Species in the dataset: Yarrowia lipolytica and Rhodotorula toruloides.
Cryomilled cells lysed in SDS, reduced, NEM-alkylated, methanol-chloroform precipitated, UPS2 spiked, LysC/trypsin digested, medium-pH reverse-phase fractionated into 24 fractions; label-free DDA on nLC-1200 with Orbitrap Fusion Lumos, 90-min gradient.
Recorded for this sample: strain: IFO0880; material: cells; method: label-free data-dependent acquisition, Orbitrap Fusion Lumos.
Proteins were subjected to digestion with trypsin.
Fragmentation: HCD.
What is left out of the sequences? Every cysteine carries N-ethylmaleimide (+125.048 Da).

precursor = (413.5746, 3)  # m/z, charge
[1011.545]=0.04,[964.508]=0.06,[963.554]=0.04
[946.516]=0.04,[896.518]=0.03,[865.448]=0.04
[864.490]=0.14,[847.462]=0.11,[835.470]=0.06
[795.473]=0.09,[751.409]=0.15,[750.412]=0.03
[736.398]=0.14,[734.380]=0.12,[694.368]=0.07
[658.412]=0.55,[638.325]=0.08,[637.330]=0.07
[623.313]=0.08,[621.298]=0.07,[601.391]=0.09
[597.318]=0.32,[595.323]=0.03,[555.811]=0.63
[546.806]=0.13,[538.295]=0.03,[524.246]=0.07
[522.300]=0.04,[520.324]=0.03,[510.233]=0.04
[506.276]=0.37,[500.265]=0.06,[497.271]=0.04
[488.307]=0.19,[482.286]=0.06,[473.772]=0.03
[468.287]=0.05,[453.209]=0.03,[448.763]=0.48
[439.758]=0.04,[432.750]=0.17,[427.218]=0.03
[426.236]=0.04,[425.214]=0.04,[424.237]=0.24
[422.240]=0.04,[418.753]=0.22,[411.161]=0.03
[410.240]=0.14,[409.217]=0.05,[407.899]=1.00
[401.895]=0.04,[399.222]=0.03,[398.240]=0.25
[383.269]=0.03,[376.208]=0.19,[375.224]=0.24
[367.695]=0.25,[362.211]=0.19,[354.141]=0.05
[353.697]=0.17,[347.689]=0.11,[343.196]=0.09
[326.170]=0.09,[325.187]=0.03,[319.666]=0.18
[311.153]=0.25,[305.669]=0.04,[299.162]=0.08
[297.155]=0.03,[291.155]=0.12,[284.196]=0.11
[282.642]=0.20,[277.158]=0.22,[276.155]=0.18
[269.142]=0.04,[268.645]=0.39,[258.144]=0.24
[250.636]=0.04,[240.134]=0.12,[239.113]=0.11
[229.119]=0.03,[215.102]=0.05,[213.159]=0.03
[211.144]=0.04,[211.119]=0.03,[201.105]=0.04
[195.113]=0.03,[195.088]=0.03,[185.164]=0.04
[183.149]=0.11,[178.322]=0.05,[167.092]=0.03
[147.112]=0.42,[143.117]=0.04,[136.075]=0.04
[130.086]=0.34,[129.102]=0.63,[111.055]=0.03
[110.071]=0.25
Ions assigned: {"147.112": "y1", "276.155": "y2", "375.224": "y3", "488.307": "y4", "601.391": "y5", "658.412": "y6", "795.473": "y7", "398.240": "y7^2", "896.518": "y8", "448.763": "y8^2", "1011.545": "y9", "506.276": "y9^2", "555.811": "y10^2", "343.196": "b3", "291.155": "b5^2", "638.325": "b6", "319.666": "b6^2", "751.409": "b7", "376.208": "b7^2", "864.490": "b8", "432.750": "b8^2", "963.554": "b9", "482.286": "b9^2", "546.806": "b10^2", "129.102": "y1-18", "130.086": "y1-17", "258.144": "y2-18", "439.758": "y8-18^2", "497.271": "y9-18^2", "211.144": "b2-17", "325.187": "b3-18", "326.170": "b3-17", "426.236": "b4-18", "427.218": "b4-17", "282.642": "b5-17^2", "621.298": "b6-17", "311.153": "b6-17^2", "734.380": "b7-17", "367.695": "b7-17^2", "847.462": "b8-17", "424.237": "b8-17^2", "473.772": "b9-17^2", "538.295": "b10-17^2", "407.899": "precursor-17^3", "167.092": "int. HG-28", "185.164": "int. IV-28", "195.088": "int. HG", "211.119": "int. TH-28", "213.159": "int. IV", "215.102": "int. VD", "229.119": "int. VE", "239.113": "int. TH", "284.196": "int. GLI", "354.141": "int. DTH", "409.217": "int. THGL", "411.161": "int. DTHG", "453.209": "int. VDTH", "110.071": "imm. H"}
Hits: {"KVDTHGLIVEK": "99%"}
PTMs: none; Theoretical neutral mass: 1237.7030 Da; Error: -0.9 ppm; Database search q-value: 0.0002; Residues whose order the peaks leave open: none